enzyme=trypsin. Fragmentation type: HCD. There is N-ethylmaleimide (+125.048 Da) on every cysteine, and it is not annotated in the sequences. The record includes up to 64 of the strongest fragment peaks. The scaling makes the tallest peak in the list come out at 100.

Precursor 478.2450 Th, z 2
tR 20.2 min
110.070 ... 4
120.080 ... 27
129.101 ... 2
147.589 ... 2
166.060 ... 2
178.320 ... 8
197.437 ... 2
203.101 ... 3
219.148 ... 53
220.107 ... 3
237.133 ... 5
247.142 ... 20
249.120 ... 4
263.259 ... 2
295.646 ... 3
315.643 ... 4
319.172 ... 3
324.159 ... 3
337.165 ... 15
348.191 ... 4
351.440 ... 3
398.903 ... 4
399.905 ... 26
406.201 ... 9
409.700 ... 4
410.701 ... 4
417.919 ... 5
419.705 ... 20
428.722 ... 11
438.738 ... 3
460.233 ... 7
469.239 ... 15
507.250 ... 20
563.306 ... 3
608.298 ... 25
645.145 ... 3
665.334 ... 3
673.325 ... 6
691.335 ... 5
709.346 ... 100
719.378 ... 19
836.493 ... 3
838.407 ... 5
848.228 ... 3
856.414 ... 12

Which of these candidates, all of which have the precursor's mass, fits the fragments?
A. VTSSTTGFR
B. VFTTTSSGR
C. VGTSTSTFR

B, sequence VFTTTSSGR. Looking at matched b and y ions, we get 1 for A, 8 for B and 1 for C.

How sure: 0.99
Ion assignments: 120.080 (F immonium); 203.101 (internal TT); 219.148 (a_2); 247.142 (b_2); 249.120 (internal FT); 295.646 (y_6-H2O²⁺); 319.172 (y_3); 348.191 (b_3); 406.201 (y_4); 419.705 (y_8-H2O²⁺); 469.239 (precursor-H2O²⁺); 507.250 (y_5); 608.298 (y_6); 691.335 (y_7-H2O); 709.346 (y_7); 838.407 (y_8-H2O); 856.414 (y_8)